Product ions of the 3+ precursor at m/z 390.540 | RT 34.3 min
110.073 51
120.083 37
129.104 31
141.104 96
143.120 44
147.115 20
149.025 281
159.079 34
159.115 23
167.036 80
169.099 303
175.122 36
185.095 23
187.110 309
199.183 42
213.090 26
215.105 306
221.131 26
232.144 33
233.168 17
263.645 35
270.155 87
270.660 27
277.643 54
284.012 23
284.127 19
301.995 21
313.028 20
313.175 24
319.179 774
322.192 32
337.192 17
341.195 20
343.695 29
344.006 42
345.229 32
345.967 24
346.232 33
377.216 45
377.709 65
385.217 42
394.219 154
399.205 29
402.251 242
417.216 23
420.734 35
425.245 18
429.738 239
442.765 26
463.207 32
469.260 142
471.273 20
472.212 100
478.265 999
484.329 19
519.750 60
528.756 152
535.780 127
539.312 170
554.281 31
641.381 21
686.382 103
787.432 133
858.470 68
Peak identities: y1 = 175.12, y2 = 232.14, y3 = 345.23, y4 = 402.25, y5 = 539.31, y6 = 686.38, y6²⁺ = 343.70, y7 = 787.43, y7²⁺ = 394.22, y8 = 858.47, y8²⁺ = 429.74, y9²⁺ = 478.27, y9³⁺ = 319.18, y10²⁺ = 535.78, b2 = 215.11, y7-H2O²⁺ = 385.22, y8-H2O²⁺ = 420.73, y9-H2O²⁺ = 469.26, a2 = 187.11, int(PA-CO) = 141.10, int(PA) = 169.10, int(DP-CO) = 185.10, int(DP) = 213.09, int(DPA) = 284.13, int(PATF) = 417.22, int(PATFH) = 554.28, Imm-H = 110.07, Imm-F = 120.08
Leading candidate: VDPATFHGLGR
Estimated probability: 99%
Calculated mass: 1168.5989 Da
Intensity explained: 74%
Bond coverage: 10 of 10

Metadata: The sample derives from Homo sapiens. Fragmentation used: HCD.